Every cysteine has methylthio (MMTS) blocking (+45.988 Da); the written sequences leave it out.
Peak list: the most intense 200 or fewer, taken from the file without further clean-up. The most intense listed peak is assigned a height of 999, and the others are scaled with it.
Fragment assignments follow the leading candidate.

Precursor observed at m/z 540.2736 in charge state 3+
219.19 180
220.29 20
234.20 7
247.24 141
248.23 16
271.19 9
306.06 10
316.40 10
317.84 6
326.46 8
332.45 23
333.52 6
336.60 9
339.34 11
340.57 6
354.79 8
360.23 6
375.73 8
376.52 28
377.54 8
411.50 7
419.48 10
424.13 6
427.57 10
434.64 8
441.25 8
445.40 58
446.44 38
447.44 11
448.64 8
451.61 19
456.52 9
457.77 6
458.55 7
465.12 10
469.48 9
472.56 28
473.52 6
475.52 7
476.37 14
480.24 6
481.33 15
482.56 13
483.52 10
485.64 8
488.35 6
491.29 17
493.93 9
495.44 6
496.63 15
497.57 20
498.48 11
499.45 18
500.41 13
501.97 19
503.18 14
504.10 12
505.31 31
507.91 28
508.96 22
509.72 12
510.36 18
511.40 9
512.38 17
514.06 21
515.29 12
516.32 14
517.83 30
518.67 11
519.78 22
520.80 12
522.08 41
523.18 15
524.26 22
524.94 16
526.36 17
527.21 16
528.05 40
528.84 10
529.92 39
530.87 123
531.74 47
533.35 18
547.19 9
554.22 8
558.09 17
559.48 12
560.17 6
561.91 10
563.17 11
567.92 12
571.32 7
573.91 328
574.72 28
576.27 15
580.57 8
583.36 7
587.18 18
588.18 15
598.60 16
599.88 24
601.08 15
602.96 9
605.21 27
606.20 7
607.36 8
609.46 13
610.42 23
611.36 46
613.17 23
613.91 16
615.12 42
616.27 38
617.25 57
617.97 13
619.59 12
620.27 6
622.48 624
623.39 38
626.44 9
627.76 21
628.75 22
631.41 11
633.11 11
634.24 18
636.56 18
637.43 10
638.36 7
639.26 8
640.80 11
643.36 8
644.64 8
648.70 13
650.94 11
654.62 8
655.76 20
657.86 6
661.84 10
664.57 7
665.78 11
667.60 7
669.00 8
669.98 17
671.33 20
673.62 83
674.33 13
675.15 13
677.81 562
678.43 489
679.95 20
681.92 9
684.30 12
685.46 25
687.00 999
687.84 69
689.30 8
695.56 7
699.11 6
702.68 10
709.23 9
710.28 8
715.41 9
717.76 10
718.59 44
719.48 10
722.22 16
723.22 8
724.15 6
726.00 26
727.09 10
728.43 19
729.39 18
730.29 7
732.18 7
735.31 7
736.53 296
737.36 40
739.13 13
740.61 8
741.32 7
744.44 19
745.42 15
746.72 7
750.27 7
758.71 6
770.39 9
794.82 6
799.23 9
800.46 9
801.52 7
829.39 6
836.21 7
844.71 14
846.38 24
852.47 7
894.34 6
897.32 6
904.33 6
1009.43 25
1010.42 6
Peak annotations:
- 605.21: y5
- 718.59: y6 +I
- 846.38: y7 +Q
- 1009.43: y8 +Y
- 505.31: y8++
- 573.91: y9++ +H
- 622.48: y10++ +P
- 687.00: y11++ +E
- 736.53: y12++ +V
- 247.24: b2 +FV
- 610.42: b5 +EPH
- 507.91: b8++ +YQI
- 677.81: y11-H2O++
- 219.19: a2
- 606.20: y5 13C
- 719.48: y6 13C
- 1010.42: y8 13C
Proposed peptide: FVEPHYQIEEISK
Conf.: 99%
Precursor error: -3.0 ppm
Share of listed intensity explained: 50%
Bond coverage: 8 of 12
Observed mass: 1617.799 Da
Order taken from the database: E9-K13

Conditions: The sample comes from Bemisia tabaci. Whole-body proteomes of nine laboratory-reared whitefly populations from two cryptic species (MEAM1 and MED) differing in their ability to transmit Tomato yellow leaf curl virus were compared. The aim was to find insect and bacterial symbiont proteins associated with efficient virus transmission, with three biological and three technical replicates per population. Experimental condition: material: whole adult insects; medium: cotton seedlings. Digestion protease: trypsin. Measurements were performed with LTQ Orbitrap Velos as the instrument. Fragments were measured at unit resolution, so match them within 0.5 m/z.